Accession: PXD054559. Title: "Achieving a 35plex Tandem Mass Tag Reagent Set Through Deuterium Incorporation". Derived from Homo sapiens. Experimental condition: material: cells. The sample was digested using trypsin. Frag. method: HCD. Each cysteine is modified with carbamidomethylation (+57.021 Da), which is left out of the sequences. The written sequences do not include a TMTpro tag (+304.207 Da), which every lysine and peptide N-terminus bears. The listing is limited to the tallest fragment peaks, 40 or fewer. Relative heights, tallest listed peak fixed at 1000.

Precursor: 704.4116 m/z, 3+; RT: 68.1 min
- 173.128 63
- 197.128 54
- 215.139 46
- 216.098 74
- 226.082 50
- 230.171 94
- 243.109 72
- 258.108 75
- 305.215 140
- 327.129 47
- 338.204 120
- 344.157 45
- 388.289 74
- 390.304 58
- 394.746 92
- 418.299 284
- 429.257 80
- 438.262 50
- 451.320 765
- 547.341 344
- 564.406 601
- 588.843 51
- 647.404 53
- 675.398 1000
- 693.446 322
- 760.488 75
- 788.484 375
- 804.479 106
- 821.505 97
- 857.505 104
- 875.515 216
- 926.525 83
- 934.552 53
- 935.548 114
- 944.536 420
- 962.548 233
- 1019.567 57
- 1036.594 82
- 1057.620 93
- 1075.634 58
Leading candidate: IEQISSITNQELK
ID confidence: 99%
Molecular formula: C80[13C]14H161N19[15N]4O30
Bonds covered: 12 of 12
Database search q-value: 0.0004
Protein match: Intraflagellar transport protein 74 homolog (IFT74, Q96LB3)
Organism: Homo sapiens
Stretches of unproven order: none
Labelled peaks: [(451.32, "y1"), (564.41, "y2"), (693.45, "y3"), (821.51, "y4"), (935.55, "y5"), (1036.59, "y6"), (418.30, "b1"), (547.34, "b2"), (675.40, "b3"), (788.48, "b4"), (875.52, "b5"), (962.55, "b6"), (1075.63, "b7"), (804.48, "y4-NH3"), (1019.57, "y6-NH3"), (857.51, "b5-H2O"), (944.54, "b6-H2O"), (1057.62, "b7-H2O"), (390.30, "a1"), (647.40, "a3"), (760.49, "a4"), (934.55, "a6"), (197.13, "int. IT-H2O"), (215.14, "int. IT"), (216.10, "int. TN"), (243.11, "int. NQ"), (258.11, "int. EQ"), (344.16, "int. TNQ"), (305.22, "cleaved tag")]